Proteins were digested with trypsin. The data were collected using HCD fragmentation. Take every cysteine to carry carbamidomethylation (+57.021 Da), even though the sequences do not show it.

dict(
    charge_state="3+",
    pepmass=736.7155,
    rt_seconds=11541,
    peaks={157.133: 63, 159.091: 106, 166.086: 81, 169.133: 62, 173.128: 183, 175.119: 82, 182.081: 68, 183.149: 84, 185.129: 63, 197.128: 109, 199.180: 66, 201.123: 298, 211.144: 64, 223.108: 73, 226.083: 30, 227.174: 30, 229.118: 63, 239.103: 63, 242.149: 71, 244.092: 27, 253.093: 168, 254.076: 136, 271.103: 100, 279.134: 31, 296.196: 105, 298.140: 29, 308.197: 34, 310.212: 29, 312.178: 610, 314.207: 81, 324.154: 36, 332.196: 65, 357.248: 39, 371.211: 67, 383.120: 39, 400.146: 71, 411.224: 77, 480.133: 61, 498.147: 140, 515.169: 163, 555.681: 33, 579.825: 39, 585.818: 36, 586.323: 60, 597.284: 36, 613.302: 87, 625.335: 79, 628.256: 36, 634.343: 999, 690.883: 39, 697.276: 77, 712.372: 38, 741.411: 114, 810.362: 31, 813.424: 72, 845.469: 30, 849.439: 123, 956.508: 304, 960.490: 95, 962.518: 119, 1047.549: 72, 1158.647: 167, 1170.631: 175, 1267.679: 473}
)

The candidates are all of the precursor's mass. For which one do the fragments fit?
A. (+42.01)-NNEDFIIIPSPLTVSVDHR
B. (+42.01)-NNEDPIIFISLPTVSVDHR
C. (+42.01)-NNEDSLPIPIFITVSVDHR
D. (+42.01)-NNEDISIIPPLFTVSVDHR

It's D: (+42.01)-NNEDISIIPPLFTVSVDHR. Matched b and y ion counts: 8 for A, 8 for B, 8 for C and 15 for D.

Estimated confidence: confident
Peak labels:
- y1, 175.119
- y2, 312.178
- y5, 613.302
- y6, 712.372
- y7, 813.424
- y8, 960.490
- y10, 1170.631
- y10^2, 585.818
- y11, 1267.679
- y11^2, 634.343
- y12^2, 690.883
- b2, 271.103
- b3, 400.146
- b4, 515.169
- b5, 628.256
- y11-H2O^2, 625.335
- b2-H2O, 253.093
- b2-NH3, 254.076
- b3-NH3, 383.120
- b4-NH3, 498.147
- b6-H2O, 697.276
- b7-H2O, 810.362
- internal IS-CO, 173.128
- internal IP-CO, 183.149
- internal II-CO, 199.180
- internal IS, 201.123
- internal IP, 211.144
- internal NE-H2O, 226.083
- internal II, 227.174
- internal DI, 229.118
- internal NE, 244.092
- internal ISI-H2O, 296.196
- internal IPP, 308.197
- internal ISI, 314.207